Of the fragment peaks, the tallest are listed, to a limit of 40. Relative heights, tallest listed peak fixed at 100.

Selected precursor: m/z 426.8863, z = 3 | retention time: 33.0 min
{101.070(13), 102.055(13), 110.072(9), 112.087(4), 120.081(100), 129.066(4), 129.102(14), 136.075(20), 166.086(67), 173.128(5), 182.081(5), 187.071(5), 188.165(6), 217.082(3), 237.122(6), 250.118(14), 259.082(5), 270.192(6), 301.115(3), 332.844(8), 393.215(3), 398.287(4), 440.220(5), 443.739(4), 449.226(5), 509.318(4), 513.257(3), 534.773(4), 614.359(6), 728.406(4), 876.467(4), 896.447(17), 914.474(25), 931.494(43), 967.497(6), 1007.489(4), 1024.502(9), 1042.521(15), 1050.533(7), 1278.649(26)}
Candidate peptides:
1. RIKSENGEQAF (confidence 0.99)
Chemical formula: C54H87N17O19
Calculated mass: 1277.6364 Da
Precursor mass error: +0.5 ppm
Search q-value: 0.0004
Order not shown by the fragments: R1-I2, S4-E5
Marked peaks: 120.081 [imm(F)], 166.086 [y1], 1278.649 [prec], 914.474 [b8], 896.447 [b8-H2O], 1042.521 [b9], 102.055 [imm(E)], 101.070 [imm(Q)], 1024.502 [b9-H2O], 270.192 [b2], 237.122 [y2], 614.359 [b5], 449.226 [b8-NH3^2], 187.071 [internal GE], 398.287 [b3], 728.406 [b6], 112.087 [imm(R-NH3)], 393.215 [b7^2], 513.257 [b9-NH3^2], 217.082 [internal SE], 301.115 [internal ENG]

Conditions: Species sampled: Homo sapiens. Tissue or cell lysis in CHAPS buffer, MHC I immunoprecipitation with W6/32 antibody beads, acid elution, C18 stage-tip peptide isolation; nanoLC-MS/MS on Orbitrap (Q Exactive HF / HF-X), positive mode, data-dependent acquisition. Recorded for this sample: extract: MHC class I immunoprecipitated peptides. Prep note: protease digestion skipped.